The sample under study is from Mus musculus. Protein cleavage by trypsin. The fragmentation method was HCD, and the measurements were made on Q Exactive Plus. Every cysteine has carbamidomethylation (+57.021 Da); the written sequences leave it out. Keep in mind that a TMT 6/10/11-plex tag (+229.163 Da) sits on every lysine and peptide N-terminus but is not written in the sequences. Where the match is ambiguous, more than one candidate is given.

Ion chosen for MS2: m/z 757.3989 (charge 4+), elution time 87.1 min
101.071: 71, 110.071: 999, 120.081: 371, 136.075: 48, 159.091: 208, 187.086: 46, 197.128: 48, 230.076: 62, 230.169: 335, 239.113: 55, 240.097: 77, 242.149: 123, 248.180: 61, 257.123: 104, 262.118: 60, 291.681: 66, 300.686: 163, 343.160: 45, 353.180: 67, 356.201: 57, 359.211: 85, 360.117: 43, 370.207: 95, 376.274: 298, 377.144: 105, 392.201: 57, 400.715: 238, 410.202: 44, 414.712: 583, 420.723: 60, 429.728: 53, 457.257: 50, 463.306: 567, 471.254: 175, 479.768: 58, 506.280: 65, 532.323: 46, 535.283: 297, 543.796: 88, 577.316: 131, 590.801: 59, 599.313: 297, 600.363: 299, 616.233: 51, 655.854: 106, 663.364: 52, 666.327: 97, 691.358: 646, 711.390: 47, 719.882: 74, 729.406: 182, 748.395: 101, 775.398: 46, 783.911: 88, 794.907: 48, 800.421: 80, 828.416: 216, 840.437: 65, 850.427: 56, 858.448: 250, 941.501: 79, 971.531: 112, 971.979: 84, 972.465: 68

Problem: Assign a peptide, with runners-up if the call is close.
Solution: EFANHLQQLQGAFNDLIEEHSK
Chance of being right: 99%

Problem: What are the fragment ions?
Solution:
101.071 → Imm-Q
110.071 → Imm-H
120.081 → Imm-F
230.076 → int(ND)
230.169 → tag ion
242.149 → int(LQ)
257.123 → int(QQ)
262.118 → int(FN)
291.681 → y3-H2O^2+
300.686 → y3^2+
343.160 → int(NDL)
356.201 → y4-H2O^2+
359.211 → b1
370.207 → int(LQQ)
376.274 → y1
377.144 → int(FND)
414.712 → b5^2+
420.723 → y5-H2O^2+
429.728 → y5^2+
463.306 → y2
471.254 → b6^2+
506.280 → b2
535.283 → b7^2+
577.316 → b3
590.801 → b8-NH3^2+
599.313 → b8^2+
600.363 → y3
655.854 → b9^2+
663.364 → a4
691.358 → b4
711.390 → y4-H2O
719.882 → b10^2+
729.406 → y4
748.395 → b11^2+
775.398 → b12-NH3^2+
783.911 → b12^2+
794.907 → y12^2+
800.421 → a5
828.416 → b5
840.437 → y5-H2O
850.427 → y13-NH3^2+
858.448 → y5
941.501 → b6
971.531 → y6
971.979 → b15^2+

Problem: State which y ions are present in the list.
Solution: y1, y2, y3, y4, y5, y6 and y12.

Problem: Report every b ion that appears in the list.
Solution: b1, b2, b3, b4, b5, b6, b7, b8, b9, b10, b11, b12 and b15.

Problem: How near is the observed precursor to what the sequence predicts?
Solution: Theoretical m/z 757.3989; mass error +0.1 ppm.

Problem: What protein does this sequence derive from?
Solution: Nuclear mitotic apparatus protein 1 (Numa1, E9Q7G0), residues 327 to 348.